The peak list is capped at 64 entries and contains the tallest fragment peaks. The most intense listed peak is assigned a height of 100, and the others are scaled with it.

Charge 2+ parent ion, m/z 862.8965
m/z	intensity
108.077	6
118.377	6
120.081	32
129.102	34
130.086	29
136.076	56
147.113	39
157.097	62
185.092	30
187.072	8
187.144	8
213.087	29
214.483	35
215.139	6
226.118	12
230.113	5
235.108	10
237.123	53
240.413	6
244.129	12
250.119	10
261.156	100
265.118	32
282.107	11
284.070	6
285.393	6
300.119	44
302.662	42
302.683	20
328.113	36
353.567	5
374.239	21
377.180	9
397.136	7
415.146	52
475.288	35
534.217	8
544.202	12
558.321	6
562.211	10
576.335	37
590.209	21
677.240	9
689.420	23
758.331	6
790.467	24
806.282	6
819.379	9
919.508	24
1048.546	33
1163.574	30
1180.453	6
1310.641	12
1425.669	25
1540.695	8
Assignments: y1 at 147.113, y2 at 261.156, y3 at 374.239, y4 at 475.288, y5 at 576.335, y6 at 689.420, y7 at 790.467, y8 at 919.508, y9 at 1048.546, y10 at 1163.574, y11 at 1310.641, y12 at 1425.669, y13 at 1540.695, y14++ at 819.379, b2 at 185.092, b3 at 300.119, b4 at 415.146, b5 at 562.211, b6 at 677.240, b7 at 806.282, y1-H2O at 129.102, y1-NH3 at 130.086, y2-NH3 at 244.129, y5-H2O at 558.321, b3-H2O at 282.107, b4-H2O at 397.136, b5-H2O at 544.202, a2 at 157.097, a5 at 534.217, internal TL-CO at 187.144, internal PD at 213.087, internal TL at 215.139, internal PDD at 328.113, internal PDDFD at 590.209, imm. F at 120.081
Candidates, best first: {"SPDDFDEETLTTINK": "99%"}
Molecular formula: C73H113N17O31
Mass error: -0.2 ppm
Measured neutral mass: 1723.778 Da
Residues the ladder does not order: none

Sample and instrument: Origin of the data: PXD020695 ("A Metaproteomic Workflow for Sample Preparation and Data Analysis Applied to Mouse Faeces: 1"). Sample conditions: organism: mouse gut metagenome; material: faeces. Protease for the digest: trypsin. MS2 spectra: HCD, acquired on Q Exactive HF.